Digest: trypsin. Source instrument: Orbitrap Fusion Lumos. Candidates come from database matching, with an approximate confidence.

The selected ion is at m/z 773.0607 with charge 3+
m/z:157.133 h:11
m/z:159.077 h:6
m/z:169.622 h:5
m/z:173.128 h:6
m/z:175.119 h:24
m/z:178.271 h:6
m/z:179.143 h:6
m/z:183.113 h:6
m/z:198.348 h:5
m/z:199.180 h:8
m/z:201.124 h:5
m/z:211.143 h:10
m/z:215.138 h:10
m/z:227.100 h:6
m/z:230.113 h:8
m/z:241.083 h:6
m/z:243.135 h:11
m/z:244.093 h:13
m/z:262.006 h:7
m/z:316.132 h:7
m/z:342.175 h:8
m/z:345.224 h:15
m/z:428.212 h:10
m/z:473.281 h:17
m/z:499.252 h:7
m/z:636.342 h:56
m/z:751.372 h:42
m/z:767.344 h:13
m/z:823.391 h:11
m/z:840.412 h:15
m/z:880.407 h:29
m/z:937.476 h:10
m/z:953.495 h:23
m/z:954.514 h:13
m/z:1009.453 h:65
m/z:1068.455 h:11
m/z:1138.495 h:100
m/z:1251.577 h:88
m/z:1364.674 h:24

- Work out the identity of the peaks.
  y9 = 1138.495, y10 = 1251.577, y8 = 1009.453, y5 = 636.342, y6 = 751.372, y7 = 880.407, y1 = 175.119, y11 = 1364.674, b9 = 953.495, y4 = 473.281, y3 = 345.224, b8 = 840.412, int. NE = 244.093, a2 = 157.133, b8-NH3 = 823.391, int. IE = 243.135, int. IE-CO = 215.138, b4 = 428.212, int. LNN = 342.175, b5 = 499.252

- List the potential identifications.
  AINEALNNLLIEEEDYQGLR
Confidence: firm, 99%

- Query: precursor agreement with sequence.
  Referenced to the computed m/z of 773.0605, the error is +0.2 ppm.

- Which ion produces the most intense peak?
  The peak at m/z 1138.495 belongs to y9, i.e. the last 9 residues (EEEDYQGLR), charge 1+.